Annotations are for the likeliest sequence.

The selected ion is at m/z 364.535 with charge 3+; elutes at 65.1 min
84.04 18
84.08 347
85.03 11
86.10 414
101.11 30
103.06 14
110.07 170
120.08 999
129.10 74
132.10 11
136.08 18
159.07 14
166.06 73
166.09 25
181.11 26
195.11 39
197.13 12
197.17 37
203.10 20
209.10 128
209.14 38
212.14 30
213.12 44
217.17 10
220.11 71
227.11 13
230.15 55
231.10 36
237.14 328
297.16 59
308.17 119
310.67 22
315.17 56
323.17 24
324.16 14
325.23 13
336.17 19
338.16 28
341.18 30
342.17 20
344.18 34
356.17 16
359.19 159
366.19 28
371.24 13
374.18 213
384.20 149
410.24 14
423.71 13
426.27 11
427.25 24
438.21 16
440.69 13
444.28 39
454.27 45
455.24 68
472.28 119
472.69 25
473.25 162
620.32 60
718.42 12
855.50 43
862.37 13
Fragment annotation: 166.09 is y1 | 374.18 is y3 | 473.25 is y4 | 620.32 is y5 | 310.67 is y5(2+) | 230.15 is b2 | 359.19 is b3 | 472.28 is b4 | 718.42 is b6 | 356.17 is y3-H2O | 455.24 is y4-H2O | 212.14 is b2-H2O | 213.12 is b2-NH3 | 341.18 is b3-H2O | 342.17 is b3-NH3 | 454.27 is b4-H2O | 101.11 is a1 | 444.28 is a4 | 181.11 is int(HA-CO) | 203.10 is int(TE-CO) | 209.10 is int(HA) | 209.14 is int(VH-CO) | 231.10 is int(TE) | 237.14 is int(VH) | 308.17 is int(VHA) | 344.18 is int(TEL) | 384.20 is int(FVH) | 84.04 is immonium E-H2O | 84.08 is immonium K-NH3 | 86.10 is immonium L/I | 110.07 is immonium H | 120.08 is immonium F
Best hit: KTELFVHAF
Assignment confidence: 0.99
Formula: C53H78N12O13
Monoisotopic mass: 1090.5811 Da
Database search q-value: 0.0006
Protein: Inositol polyphosphate 4-phosphatase type II (INPP4B, O15327)
Taxon: Homo sapiens
Neutral mass: 1090.583 Da

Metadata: Sample: Homo sapiens. Sample details: extract: MHC class I immunoprecipitated peptides. A protease was not used on the sample before the peptides were measured. Instrument for these spectra: orbitrap.